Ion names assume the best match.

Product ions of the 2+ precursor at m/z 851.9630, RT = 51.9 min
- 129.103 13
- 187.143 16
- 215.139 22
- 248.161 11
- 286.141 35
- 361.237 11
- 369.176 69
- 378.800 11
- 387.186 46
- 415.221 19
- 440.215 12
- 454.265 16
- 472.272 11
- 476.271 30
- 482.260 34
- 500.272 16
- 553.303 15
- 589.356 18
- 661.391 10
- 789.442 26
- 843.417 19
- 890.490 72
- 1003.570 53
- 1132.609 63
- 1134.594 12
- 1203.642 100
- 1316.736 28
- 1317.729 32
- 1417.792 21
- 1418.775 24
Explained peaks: 248.161 -> y2, 476.271 -> y4, 589.356 -> y5, 789.442 -> y7, 890.490 -> y8, 1003.570 -> y9, 1132.609 -> y10, 1203.642 -> y11, 1316.736 -> y12, 1417.792 -> y13, 286.141 -> b3, 387.186 -> b4, 500.272 -> b5, 129.103 -> y1-H2O, 369.176 -> b4-H2O, 482.260 -> b5-H2O, 553.303 -> b6-H2O, 187.143 -> LT-CO internal, 215.139 -> LT internal, 415.221 -> TLAE internal, 1317.729 -> y12 iso1
Top candidate: DGLTLAEITEALDLTK
Confidence: 99%
Other possibilities: n/a
Modifications: none
Molecular formula: C74H127N17O28
Calculated monoisotopic mass: 1701.9036 Da
Share of listed intensity explained: 85%
Bonds covered: 10 of 15
From protein: Transcriptional regulator, IclR family (Celly_0407, F0RIB6)
Precursor neutral mass: 1701.911 Da
Residues whose order the peaks leave open: D1-L3, E10-A11, D13-L14, T15-K16

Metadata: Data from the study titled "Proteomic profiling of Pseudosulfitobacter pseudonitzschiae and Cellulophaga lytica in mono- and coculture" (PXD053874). The study's record names Cellulophaga lytica and Pseudosulfitobacter pseudonitzschiae. Conditions of this sample: material: cells from agar colonies; medium: RMAR agar (1.2% agar). Protease used: trypsin. Spectra were recorded on Orbitrap Exploris 480 using HCD fragmentation.